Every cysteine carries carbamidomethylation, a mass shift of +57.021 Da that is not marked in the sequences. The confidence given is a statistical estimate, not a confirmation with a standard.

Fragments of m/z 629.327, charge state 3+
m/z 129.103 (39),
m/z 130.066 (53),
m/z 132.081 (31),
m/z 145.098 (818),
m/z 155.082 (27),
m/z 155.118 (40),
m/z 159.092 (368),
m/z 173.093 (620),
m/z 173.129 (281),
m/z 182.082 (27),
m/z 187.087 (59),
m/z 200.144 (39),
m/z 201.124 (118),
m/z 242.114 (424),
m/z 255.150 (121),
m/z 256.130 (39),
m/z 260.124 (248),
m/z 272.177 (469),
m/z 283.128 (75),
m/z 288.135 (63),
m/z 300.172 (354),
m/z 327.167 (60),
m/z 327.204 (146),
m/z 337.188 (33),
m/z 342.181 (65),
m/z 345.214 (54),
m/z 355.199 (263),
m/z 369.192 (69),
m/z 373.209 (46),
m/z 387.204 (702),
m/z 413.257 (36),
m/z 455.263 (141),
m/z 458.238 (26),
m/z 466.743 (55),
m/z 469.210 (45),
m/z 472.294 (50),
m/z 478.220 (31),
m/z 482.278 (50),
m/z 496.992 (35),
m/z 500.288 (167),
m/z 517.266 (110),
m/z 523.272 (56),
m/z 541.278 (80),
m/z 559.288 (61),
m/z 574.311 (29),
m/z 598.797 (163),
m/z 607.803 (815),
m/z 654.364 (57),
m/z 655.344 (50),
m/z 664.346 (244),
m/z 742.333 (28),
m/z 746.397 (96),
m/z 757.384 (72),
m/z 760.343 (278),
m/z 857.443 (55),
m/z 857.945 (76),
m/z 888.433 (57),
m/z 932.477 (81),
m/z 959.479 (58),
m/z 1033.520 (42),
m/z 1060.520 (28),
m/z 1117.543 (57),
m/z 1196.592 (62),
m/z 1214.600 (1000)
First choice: TASLWIPGTAKPGHWTY
P(correct): 99%
Modifications: none; Molecular formula: C90H128N22O23; Monoisotopic mass: 1884.9523 Da; Protein: Calcium-activated chloride channel regulator 2 (CLCA2, Q9UQC9); Location: 561-577; Taxon: Homo sapiens; Neutral mass: 1884.959 Da; Order not shown by the fragments: T1-A2, P12-H14
Assignments:
  182.08 y1
  283.13 y2
  469.21 y3
  760.34 y6
  888.43 y7
  959.48 y8
  1060.52 y9
  1117.54 y10
  1214.60 y11
  607.80 y11(2+)
  664.35 y12(2+)
  757.38 y13(2+)
  857.44 y15(2+)
  173.09 b2
  260.12 b3
  373.21 b4
  559.29 b5
  742.33 y6-18
  1196.59 y11-18
  598.80 y11-18(2+)
  655.34 y12-18(2+)
  155.08 b2-18
  242.11 b3-18
  355.20 b4-18
  541.28 b5-18
  654.36 b6-18
  145.10 a2
  345.21 a4
  173.13 internal SL-28
  201.12 internal SL
  256.13 internal PGT
  272.18 internal LW-28
  288.14 internal WT
  300.17 internal LW
  327.17 internal PGTA
  369.19 internal SLW-18
  387.20 internal SLW
  413.26 internal LWI
  455.26 internal PGTAK
  458.24 internal ASLW
  478.22 internal PGHW
  500.29 internal SLWI
  159.09 imm(W)
  857.95 y15(2+) isotope

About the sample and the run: The sample was obtained from Homo sapiens. Precursors were fragmented using HCD.